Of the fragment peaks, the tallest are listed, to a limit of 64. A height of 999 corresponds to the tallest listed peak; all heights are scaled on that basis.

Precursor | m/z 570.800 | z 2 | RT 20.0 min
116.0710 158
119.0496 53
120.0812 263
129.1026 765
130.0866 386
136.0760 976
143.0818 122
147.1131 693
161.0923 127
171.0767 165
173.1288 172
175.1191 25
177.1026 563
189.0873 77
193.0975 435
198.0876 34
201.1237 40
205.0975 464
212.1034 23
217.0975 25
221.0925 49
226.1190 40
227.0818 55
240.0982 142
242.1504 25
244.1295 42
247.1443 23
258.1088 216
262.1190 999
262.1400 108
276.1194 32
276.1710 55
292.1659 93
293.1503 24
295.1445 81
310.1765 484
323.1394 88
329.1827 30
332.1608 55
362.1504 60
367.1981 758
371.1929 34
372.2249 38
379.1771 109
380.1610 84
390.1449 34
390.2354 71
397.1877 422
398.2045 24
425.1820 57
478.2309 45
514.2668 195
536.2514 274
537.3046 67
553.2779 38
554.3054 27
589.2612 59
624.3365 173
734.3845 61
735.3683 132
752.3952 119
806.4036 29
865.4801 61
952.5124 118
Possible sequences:
* STSIQSFKDK | 99%
Modified residues: none | Molecular formula: C49H81N13O18 | Calculated mass: 1139.5823 Da | Intensity explained: 34% | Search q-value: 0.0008 | Protein's organism: Mus musculus | Residues the ladder does not order: S1-T2
Fragment assignments: y1 = 147.1131 | y2 = 262.1400 | y3 = 390.2354 | y4 = 537.3046 | y5 = 624.3365 | y6 = 752.3952 | y7 = 865.4801 | y8 = 952.5124 | b2 = 189.0873 | b3 = 276.1194 | y1-H2O = 129.1026 | y1-NH3 = 130.0866 | y2-H2O = 244.1295 | y3-H2O = 372.2249 | y6-H2O = 734.3845 | y6-NH3 = 735.3683 | b2-H2O = 171.0767 | b3-H2O = 258.1088 | b4-H2O = 371.1929 | a2 = 161.0923 | internal SIQ = 329.1827 | internal SFKD = 478.2309 | Imm-F = 120.0812

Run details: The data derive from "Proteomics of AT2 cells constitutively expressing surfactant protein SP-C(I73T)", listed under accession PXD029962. The biological source of the sample is Mus musculus. Conditions of this sample: strain: C57BL/6J; material: isolated lung alveolar type 2 cells; genotype: Sftpc I73T knock-in (I73T/CreERT). Peptides were generated by digestion with trypsin. The spectra come from Q Exactive HF, and fragmentation was by HCD.